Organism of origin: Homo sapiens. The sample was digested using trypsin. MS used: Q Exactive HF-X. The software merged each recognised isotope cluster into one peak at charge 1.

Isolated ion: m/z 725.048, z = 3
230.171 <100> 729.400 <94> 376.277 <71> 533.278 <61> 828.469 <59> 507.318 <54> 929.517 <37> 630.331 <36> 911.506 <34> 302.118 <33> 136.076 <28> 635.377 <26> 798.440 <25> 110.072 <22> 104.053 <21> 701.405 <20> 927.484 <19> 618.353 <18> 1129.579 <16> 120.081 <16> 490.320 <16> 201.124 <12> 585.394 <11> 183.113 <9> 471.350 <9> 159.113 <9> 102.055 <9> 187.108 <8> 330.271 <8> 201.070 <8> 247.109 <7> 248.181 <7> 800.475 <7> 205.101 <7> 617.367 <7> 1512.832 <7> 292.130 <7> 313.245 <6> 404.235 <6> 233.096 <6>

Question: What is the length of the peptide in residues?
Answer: The peptide has 15 residues.

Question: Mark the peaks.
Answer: 230.171: intact tag, 729.400: b5, 376.277: y1, 533.278: b3, 828.469: b6, 507.318: y2, 929.517: b7, 630.331: b4, 911.506: b7-H2O, 136.076: Y immonium, 635.377: y3, 798.440: y4, 104.053: M immonium, 701.405: a5, 927.484: y5, 618.353: y3-NH3, 1129.579: b9-H2O, 201.124: internal VT, 183.113: internal VT-H2O, 159.113: internal SV-CO, 102.055: E immonium, 187.108: internal SV, 800.475: a6, 205.101: internal TM-CO, 617.367: y3-H2O, 292.130: internal YQ, 404.235: b2, 233.096: internal TM

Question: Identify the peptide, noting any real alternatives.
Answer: [TMT6plex]-SSEPVVTMSVEYQMK[TMT6plex]
Confidence: secure, 99%
Lower-ranked matches: none

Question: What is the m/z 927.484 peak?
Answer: That peak, m/z 927.484, is y5: the last 5 residues (EYQMK), charge 1+.

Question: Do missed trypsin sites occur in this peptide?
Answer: Missed cleavages: none.

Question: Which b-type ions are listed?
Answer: b2, b3, b4, b5, b6 and b7.

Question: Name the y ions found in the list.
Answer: y1, y2, y3, y4 and y5.